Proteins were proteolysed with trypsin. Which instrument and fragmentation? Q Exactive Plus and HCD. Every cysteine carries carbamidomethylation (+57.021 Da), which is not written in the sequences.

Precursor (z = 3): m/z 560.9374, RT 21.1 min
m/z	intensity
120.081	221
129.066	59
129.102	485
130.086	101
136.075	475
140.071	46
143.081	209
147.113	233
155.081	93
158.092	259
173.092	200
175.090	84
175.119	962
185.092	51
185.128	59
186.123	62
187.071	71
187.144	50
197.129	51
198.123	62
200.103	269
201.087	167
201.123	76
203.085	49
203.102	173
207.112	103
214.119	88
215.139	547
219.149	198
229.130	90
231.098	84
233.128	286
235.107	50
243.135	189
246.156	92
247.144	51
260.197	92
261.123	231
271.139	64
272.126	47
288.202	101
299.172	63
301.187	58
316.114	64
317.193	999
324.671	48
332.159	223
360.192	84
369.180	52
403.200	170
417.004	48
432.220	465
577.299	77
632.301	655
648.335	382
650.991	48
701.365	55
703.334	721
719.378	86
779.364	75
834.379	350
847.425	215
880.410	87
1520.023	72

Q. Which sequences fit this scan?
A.
- KSTPYAAQMAAEDAAR	99%

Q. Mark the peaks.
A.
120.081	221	unknown
129.066	59	unknown
129.102	485	unknown
130.086	101	unknown
136.075	475	immonium Y
140.071	46	unknown
143.081	209	int AA
147.113	233	unknown
155.081	93	unknown
158.092	259	y1-NH3
173.092	200	int AE-CO
175.090	84	int MA-CO
175.119	962	y1
185.092	51	unknown
185.128	59	unknown
186.123	62	unknown
187.071	71	int DA
187.144	50	unknown
197.129	51	unknown
198.123	62	b2-H2O
200.103	269	int AQ
201.087	167	int AE
201.123	76	unknown
203.085	49	int MA
203.102	173	unknown
207.112	103	int YA-CO
214.119	88	unknown
215.139	547	unknown
219.149	198	unknown
229.130	90	y2-NH3
231.098	84	unknown
233.128	286	int PY-CO
235.107	50	int YA
243.135	189	unknown
246.156	92	y2
247.144	51	unknown
260.197	92	unknown
261.123	231	int PY
271.139	64	int AAQ
272.126	47	y5-H2O++
288.202	101	unknown
299.172	63	b3-H2O
301.187	58	unknown
316.114	64	int AED
317.193	999	y3
324.671	48	b6++
332.159	223	int PYA
360.192	84	b7++
369.180	52	unknown
403.200	170	int PYAA
417.004	48	unknown
432.220	465	y4
577.299	77	b5
632.301	655	y6
648.335	382	b6
650.991	48	unknown
701.365	55	b7-H2O
703.334	721	y7
719.378	86	b7
779.364	75	unknown
834.379	350	y8
847.425	215	b8
880.410	87	unknown
1520.023	72	unknown

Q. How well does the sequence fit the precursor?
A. With a calculated m/z of 560.9385, the error comes to -2.0 ppm.

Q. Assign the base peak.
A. m/z 317.193 is y3: the last 3 residues (AAR), charge 1+.